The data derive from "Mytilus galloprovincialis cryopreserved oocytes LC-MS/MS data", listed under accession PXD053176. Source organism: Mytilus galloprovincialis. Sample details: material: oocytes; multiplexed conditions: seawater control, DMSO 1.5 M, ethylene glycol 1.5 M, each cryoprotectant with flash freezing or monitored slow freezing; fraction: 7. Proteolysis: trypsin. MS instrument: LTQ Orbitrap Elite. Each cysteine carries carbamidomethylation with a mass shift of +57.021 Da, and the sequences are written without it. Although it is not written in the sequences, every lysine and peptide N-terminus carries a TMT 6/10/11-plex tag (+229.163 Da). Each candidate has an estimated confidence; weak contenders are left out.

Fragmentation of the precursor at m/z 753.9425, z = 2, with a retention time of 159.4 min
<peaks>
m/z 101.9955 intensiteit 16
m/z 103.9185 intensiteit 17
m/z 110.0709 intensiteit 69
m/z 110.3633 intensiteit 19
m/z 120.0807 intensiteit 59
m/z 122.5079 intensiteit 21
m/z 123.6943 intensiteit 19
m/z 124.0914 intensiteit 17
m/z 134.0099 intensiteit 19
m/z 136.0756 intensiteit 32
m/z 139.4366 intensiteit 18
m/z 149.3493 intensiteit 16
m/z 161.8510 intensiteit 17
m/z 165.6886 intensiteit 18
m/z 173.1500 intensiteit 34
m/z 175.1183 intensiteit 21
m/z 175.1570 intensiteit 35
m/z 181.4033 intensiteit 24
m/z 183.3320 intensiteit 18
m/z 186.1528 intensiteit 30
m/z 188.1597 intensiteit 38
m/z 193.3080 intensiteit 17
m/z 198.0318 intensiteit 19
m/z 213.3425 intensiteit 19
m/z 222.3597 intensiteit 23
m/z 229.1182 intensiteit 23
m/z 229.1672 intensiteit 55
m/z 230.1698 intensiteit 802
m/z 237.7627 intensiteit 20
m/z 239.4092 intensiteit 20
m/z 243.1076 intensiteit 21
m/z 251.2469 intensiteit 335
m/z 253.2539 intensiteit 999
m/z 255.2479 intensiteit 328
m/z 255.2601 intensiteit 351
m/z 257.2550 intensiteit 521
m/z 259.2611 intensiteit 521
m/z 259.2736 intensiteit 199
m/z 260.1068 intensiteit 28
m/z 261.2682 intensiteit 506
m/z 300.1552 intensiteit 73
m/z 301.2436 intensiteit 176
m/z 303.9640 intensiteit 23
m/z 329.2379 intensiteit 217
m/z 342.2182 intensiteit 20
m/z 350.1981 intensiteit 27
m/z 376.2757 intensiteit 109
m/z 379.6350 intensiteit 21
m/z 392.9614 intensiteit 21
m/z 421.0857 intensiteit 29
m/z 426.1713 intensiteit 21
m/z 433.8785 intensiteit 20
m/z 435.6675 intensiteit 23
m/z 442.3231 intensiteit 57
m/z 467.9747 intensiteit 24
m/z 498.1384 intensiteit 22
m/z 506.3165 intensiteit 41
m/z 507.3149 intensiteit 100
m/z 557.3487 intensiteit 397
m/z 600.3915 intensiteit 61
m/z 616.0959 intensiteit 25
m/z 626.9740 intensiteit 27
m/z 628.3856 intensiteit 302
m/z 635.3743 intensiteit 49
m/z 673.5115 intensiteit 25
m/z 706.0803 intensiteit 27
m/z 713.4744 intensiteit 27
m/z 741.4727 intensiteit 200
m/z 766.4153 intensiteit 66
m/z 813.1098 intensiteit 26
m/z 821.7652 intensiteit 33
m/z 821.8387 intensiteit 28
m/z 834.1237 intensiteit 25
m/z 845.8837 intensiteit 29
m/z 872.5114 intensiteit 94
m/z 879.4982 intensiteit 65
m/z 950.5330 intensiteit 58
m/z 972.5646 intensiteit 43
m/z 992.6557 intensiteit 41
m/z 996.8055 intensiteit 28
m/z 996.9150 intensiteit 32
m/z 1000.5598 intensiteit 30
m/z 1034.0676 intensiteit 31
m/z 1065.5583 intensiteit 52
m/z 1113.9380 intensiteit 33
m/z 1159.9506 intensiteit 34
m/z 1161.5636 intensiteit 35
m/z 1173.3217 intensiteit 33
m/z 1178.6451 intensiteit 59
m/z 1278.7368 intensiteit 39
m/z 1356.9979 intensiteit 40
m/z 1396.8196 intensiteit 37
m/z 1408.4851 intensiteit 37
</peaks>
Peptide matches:
* VIDALMQMK - 0.99
Modifications: only the fixed ones | Mass error: -0.7 ppm | Intensity explained: 35% | Bonds covered: 8 of 8 | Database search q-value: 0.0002 | Measured neutral mass: 1505.870 Da
Interpreted peaks: 230.1698 = intact tag, 300.1552 = int. IDA, 301.2436 = a1+, 329.2379 = b1+, 376.2757 = y1+, 442.3231 = b2+, 507.3149 = y2+, 557.3487 = b3+, 600.3915 = a4+, 628.3856 = b4+, 635.3743 = y3+, 713.4744 = a5+, 741.4727 = b5+, 766.4153 = y4+, 872.5114 = b6+, 879.4982 = y5+, 950.5330 = y6+, 1000.5598 = b7+, 1065.5583 = y7+, 1178.6451 = y8+